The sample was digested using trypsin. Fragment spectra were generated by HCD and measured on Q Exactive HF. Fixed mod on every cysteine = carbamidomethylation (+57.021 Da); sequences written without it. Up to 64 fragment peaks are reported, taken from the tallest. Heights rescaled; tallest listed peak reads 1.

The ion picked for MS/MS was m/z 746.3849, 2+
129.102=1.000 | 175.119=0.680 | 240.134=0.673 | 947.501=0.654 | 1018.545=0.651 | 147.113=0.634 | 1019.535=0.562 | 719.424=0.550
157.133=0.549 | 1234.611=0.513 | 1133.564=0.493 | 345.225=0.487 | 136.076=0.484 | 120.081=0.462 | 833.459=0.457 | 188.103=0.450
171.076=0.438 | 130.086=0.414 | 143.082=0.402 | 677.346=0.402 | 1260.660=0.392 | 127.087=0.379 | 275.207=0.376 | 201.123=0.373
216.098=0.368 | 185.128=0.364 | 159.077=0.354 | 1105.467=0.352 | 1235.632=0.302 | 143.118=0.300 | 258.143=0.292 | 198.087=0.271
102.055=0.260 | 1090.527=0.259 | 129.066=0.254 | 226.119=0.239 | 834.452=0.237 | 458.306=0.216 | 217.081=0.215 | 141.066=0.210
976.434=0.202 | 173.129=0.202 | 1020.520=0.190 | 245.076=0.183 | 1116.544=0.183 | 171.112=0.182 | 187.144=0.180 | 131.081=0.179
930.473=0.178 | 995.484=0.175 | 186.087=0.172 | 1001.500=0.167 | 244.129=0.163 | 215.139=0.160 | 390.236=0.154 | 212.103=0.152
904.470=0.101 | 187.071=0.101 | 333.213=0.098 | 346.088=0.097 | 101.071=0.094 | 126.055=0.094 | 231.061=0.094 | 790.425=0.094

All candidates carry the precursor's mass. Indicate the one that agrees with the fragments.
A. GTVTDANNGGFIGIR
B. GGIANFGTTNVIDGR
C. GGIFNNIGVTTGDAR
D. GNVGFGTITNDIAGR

A

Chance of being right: 99%
Matched peaks:
- F immonium, 120.081
- a2, 131.081
- b2-H2O, 141.066
- b2, 159.077
- y1, 175.119
- b3-H2O, 240.134
- b3, 258.143
- y3, 345.225
- y4, 458.306
- y7, 719.424
- y8, 833.459
- y9-NH3, 930.473
- y9, 947.501
- y10-NH3, 1001.500
- y10, 1018.545
- y11-NH3, 1116.544
- y11, 1133.564
- y12, 1234.611